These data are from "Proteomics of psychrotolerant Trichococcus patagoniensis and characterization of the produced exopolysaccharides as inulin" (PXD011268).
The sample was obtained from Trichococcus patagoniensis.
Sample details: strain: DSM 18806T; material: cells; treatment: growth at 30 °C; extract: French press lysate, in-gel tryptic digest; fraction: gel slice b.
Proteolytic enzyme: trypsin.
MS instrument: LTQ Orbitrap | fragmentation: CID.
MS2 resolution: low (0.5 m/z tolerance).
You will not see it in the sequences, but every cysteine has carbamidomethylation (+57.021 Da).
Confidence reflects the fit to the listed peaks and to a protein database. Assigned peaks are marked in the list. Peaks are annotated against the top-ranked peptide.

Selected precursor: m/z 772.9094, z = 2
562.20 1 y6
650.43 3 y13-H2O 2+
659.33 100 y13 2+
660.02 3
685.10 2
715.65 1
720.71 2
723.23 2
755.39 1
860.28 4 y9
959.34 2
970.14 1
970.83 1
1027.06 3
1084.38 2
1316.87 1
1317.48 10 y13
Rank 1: NIPNM[+15.9949]VGQISSGLAK, probability 90%
Mods: oxidation on M5 | Calculated monoisotopic mass: 1543.8028 Da | Error: +0.9 ppm | Explained intensity: 85% | Measured neutral mass: 1543.804 Da | Order not fixed by the main ion series: N1-I2, P3-V6, G7-I9, S10-K15